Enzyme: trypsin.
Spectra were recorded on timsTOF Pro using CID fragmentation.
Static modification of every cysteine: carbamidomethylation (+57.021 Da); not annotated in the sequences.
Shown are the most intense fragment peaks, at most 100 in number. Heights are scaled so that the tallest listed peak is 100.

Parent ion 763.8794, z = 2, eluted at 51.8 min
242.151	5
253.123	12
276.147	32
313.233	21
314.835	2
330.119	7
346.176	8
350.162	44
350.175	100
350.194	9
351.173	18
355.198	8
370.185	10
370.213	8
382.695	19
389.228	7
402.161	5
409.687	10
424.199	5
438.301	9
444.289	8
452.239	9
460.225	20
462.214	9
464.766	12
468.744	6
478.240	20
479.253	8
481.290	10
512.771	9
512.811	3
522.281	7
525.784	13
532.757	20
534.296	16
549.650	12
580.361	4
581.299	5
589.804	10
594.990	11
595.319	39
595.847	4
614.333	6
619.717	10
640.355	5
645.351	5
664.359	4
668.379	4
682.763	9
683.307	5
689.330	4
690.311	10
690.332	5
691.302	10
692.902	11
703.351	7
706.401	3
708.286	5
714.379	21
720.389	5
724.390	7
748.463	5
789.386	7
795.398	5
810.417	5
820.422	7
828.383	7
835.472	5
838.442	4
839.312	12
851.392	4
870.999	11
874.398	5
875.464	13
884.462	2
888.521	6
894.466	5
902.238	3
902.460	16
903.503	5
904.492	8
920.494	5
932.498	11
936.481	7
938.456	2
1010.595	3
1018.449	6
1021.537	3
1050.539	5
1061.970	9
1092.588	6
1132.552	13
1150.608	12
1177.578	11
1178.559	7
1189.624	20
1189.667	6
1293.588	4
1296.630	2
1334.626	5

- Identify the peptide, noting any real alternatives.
  FRCPEVLFQPSF
Estimated confidence: 99%

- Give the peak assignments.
  m/z 350.175: y3
m/z 478.240: y4
m/z 460.225: y4-H2O
m/z 902.460: b7
m/z 253.123: y2
m/z 1177.578: b9
m/z 690.311: b5
m/z 789.386: b6
m/z 820.422: y7-NH3
m/z 690.332: y11++
m/z 720.389: y6-H2O
m/z 884.462: b7-H2O

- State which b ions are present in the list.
  b5, b6, b7 and b9.

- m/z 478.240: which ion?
  Ion y4 is the peak at m/z 478.240: the last 4 residues (QPSF), charge 1+.